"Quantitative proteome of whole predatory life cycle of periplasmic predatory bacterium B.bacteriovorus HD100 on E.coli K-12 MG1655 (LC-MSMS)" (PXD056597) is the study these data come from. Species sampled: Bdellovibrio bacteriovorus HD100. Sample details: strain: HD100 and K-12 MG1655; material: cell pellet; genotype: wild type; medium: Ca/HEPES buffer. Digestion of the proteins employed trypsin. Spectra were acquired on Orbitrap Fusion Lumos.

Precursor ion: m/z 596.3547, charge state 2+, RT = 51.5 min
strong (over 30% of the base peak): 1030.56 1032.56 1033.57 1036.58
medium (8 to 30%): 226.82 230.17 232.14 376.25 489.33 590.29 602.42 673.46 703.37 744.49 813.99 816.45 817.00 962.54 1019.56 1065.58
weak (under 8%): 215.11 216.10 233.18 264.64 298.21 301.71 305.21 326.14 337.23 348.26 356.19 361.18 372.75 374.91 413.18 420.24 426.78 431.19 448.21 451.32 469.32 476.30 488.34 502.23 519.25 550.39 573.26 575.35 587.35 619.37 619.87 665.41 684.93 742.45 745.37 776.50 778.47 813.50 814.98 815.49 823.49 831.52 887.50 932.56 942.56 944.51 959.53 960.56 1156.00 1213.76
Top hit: [TMTpro]-ALIAASEGR
Estimated confidence: confident
Mods: a TMTpro tag on the N-terminus
Molecular formula: C45[13C]7H91N13[15N]2O16
Calculated monoisotopic mass: 1190.6944 Da
Mass error: +0.4 ppm
Share of listed intensity explained: 32%
Bond coverage: 7 of 8
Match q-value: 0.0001
From protein: Putative membrane protein with protease subunit (Bd2675, Q6MJU3)
Residues: 189-197
Organism: Bdellovibrio bacteriovorus
Observed mass: 1190.695 Da
Order not fixed by the main ion series: G8-R9
Peak annotations:
232.14: y2
361.18: y3
448.21: y4
519.25: y5
590.29: y6
703.37: y7
816.45: y8
376.25: b1
489.33: b2
602.42: b3
673.46: b4
744.49: b5
831.52: b6
960.56: b7
215.11: y2-NH3
431.19: y4-NH3
216.10: y4-NH3²⁺
502.23: y5-NH3
573.26: y6-NH3
942.56: b7-H2O
348.26: a1
587.35: p-H2O²⁺
298.21: LIA internal
305.21: cleaved tag